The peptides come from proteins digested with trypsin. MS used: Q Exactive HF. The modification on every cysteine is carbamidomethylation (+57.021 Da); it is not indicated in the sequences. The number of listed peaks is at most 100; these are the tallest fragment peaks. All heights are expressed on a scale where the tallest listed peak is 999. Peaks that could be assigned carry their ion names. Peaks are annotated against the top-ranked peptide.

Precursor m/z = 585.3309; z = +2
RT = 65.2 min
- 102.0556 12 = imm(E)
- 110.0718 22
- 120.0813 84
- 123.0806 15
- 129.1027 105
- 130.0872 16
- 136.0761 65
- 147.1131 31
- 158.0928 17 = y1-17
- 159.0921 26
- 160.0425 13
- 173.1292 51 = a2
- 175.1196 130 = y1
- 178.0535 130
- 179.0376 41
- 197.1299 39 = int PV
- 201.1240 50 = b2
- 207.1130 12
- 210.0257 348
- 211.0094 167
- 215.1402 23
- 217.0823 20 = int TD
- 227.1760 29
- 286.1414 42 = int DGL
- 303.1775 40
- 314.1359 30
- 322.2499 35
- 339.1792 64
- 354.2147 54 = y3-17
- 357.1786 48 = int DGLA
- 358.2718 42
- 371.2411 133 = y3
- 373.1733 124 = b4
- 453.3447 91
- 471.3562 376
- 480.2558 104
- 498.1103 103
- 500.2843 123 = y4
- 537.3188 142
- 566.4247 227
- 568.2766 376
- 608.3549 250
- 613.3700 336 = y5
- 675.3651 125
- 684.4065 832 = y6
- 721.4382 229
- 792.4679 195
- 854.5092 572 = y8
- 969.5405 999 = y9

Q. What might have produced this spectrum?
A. VTDGLAIEPVR
Conf.: 99%

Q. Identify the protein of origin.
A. Putative NADH:ubiquinone oxidoreductase 39 kDa subunit (CHLRE_10g434450v5, Q6V506), residues 356 to 366.